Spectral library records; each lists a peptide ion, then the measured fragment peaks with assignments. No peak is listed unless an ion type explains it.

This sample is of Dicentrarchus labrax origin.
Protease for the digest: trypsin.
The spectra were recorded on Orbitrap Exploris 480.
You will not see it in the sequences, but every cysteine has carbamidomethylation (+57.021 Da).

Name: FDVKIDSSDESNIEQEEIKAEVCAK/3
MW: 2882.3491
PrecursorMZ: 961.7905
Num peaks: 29
120.081 100 immonium F
129.102 94 y1-H2O
130.086 13 y1-NH3
133.043 9 immonium C(cam)
147.113 25 y1
200.138 11 y2-H2O
201.123 19 y2-NH3
235.108 12 a2
263.102 21 b2
362.171 8 b3
378.179 12 y3
477.249 9 y4
603.351 14 b5
606.294 8 y5
677.328 17 y6
718.370 9 b6
805.420 18 b7
841.408 9 y22³⁺
874.429 16 y15²⁺
918.507 12 y8
1029.534 8 y9-H2O
1047.557 9 y9
1083.505 8 y19²⁺
1141.010 16 y20²⁺
1176.599 11 y10
1197.554 20 y21²⁺
1287.626 8 y11-NH3
1337.586 9 b12
1433.691 15 y12
Match probability: 99%

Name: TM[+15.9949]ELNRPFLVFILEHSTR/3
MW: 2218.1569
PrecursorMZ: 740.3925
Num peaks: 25
120.081 100 immonium F
175.119 13 y1
185.092 20 b2-CH4SO
249.095 12 b2
250.634 7 y4²⁺
363.198 8 y3
371.694 10 y6²⁺
500.260 26 y4
501.770 9 y8²⁺
503.244 17 b8²⁺
559.786 29 b9²⁺
609.320 19 b10²⁺
629.301 36 y5
719.063 11 prec-CH4SO³⁺
725.354 8 y6-NH3
742.385 63 y6
921.527 11 y15²⁺
986.044 29 y16²⁺
988.466 9 b8-NH3
1002.524 61 y8
1005.474 17 b8
1101.616 15 y9
1118.569 18 b9
1217.629 13 b10
1364.706 10 b11
Match probability: 99%